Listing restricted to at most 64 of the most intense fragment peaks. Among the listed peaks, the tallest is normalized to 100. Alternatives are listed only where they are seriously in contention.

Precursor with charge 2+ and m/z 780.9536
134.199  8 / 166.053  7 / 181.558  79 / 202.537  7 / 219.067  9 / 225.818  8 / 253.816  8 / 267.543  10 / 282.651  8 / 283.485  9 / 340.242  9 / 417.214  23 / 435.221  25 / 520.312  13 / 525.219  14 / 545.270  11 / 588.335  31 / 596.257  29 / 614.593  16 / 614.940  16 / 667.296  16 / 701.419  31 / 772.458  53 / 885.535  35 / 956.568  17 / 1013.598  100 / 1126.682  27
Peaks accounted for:
- 588.335: y5
- 701.419: y6
- 772.458: y7
- 885.535: y8
- 956.568: y9
- 1013.598: y10
- 1126.682: y11
- 435.221: b4
- 417.214: b4-H2O
Best hit: LSSFIGAIAIGD[Carbamidomethyl]LVK - 65%; alternatively LSSFIGAIAIGDLVK[Carbamidomethyl] - 5%; alternatively none of these - 30%
Observed mass: 1559.893 Da

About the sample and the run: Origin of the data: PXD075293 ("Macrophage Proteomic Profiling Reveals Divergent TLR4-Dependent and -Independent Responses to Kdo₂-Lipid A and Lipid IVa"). The analysed material came from Mus musculus. Sample conditions: strain: immortalized bone-marrow-derived macrophages (iBMDM); material: cells; genotype: wild type; treatment: Pam3CSK4 priming then transfected Kdo2-lipid A (double stimulation); time: 6 h priming then 24 h transfection. Digestion enzyme: trypsin. The instrument was LTQ Orbitrap Elite, and the fragmentation method was HCD.